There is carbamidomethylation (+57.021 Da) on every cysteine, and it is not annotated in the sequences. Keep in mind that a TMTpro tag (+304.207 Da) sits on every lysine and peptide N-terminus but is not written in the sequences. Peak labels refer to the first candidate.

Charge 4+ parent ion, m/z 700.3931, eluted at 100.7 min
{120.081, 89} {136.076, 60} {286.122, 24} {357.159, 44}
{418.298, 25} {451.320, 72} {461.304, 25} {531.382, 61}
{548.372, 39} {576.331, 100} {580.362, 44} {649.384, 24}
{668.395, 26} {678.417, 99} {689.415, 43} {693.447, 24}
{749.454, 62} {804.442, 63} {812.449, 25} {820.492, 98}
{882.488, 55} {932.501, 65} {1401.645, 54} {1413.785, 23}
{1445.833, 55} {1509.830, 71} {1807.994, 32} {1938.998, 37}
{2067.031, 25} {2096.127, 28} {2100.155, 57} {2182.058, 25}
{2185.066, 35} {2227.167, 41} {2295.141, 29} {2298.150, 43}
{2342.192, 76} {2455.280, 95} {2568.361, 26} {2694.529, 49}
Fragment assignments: 120.081 F immonium; 286.122 int PGM; 357.159 int APGM; 418.298 b1; 451.320 y1; 531.382 b2; 580.362 y2; 678.417 b3; 693.447 y3; 749.454 b4; 820.492 b5; 932.501 y14-H2O 2+; 1445.833 y10-CH4SO; 1509.830 y10
Possible peptides:
#1 ILM[Oxidation]AAPGMAIPPFIM[Oxidation]NTLEK 55%
#2 ILM[Oxidation]AAPGM[Oxidation]AIPPFIMNTLEK 35%
Positional isomers that this scan does not fully resolve.
Measured neutral mass: 2797.543 Da

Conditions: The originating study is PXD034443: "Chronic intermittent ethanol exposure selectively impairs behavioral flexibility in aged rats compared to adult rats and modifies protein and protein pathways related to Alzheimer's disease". In terms of species, the sample is from Rattus norvegicus. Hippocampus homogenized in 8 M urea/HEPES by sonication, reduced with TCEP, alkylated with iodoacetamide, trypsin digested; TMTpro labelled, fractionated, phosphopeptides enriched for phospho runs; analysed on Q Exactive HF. Sample details: material: hippocampus; time: aged (70 weeks old at start); tmt mix: ethanol gavage and water gavage rats; fraction: 21. Enzyme used for proteolysis: trypsin. Spectra were acquired on Q Exactive HF.